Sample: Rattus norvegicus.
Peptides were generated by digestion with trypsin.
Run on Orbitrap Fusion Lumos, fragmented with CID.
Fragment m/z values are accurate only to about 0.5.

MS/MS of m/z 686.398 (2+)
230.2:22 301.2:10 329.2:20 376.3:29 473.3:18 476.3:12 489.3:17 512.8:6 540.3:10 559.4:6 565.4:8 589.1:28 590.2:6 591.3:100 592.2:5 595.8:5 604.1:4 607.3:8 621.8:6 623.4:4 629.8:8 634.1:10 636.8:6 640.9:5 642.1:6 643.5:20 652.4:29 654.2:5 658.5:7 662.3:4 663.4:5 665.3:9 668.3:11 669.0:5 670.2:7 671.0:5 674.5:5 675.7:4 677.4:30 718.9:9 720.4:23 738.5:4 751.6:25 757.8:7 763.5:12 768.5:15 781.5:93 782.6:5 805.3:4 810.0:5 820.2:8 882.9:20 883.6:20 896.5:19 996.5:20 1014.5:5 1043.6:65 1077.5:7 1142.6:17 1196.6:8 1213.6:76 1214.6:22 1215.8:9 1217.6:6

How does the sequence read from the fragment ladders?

The 2+ precursor ion, m/z 686.398, has neutral mass 1370.781 Da.

y series, reading in from the C-terminus, initial value water plus a proton (19.018):
y1 376.3: +357.3 = K(+229.16)
y2 489.3: +113.0 = L/I
y3 652.4: +163.1 = Y
y4 781.5: +129.1 = E
y5 896.5: +115.0 = D
y6 1043.6: +147.1 = F
Difference between MH+ and the last y ion: 328.2 = V with the terminal +229.16

b series | from N-terminus | start H+ (1.007):
b1 329.2: +328.2 = V with the terminal +229.16
b2 476.3: +147.1 = F
b3 591.3: +115.0 = D
b4 720.4: +129.1 = E
b5 883.6: +163.2 = Y
b6 996.5: +112.9 = L/I
Difference between MH+ less water and the last b ion: 357.3 = K(+229.16)

The peptide in the match is [+229.1629]-VFDEYLK[+229.1629], at 1370.785 Da by calculation. Note that the steps do not separate L from I.

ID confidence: 0.99
Labelled peaks: 301.2 = a1, 329.2 = b1, 376.3 = y1, 476.3 = b2, 489.3 = y2, 591.3 = b3, 592.2 = b3 M+1, 652.4 = y3, 677.4 = precursor-H2O²⁺, 720.4 = b4, 763.5 = y4-H2O, 781.5 = y4, 782.6 = y4 M+1, 883.6 = b5, 896.5 = y5, 996.5 = b6, 1043.6 = y6